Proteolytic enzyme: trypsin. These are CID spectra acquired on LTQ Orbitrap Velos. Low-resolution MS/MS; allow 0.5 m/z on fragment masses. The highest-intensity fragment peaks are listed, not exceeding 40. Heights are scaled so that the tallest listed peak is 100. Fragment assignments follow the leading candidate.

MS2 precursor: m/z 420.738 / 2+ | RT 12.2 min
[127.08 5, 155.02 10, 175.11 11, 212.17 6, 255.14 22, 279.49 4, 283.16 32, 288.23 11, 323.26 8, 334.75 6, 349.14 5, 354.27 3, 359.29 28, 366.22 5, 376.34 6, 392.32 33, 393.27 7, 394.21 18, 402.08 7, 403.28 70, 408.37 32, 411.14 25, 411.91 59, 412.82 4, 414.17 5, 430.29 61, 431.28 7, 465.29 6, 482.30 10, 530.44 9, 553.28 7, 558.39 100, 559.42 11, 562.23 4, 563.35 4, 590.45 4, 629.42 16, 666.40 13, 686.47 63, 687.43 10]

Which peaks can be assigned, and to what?
mz,ion
175.11,y_1
288.23,y_2
359.29,y_3
430.29,y_4
558.39,y_5
629.42,y_6
686.47,y_7
392.32,y_8^2
155.02,b_2
212.17,b_3
283.16,b_4
411.14,b_5
482.30,b_6
553.28,b_7
666.40,b_8
394.21,b_5-NH3
465.29,b_6-NH3
127.08,a_2
255.14,a_4
411.91,parent-H2O^2
431.28,y_4 isotope
559.42,y_5 isotope
687.43,y_7 isotope

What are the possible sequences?
GPGAQAAIR (99%)

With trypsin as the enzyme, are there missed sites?
The peptide contains none.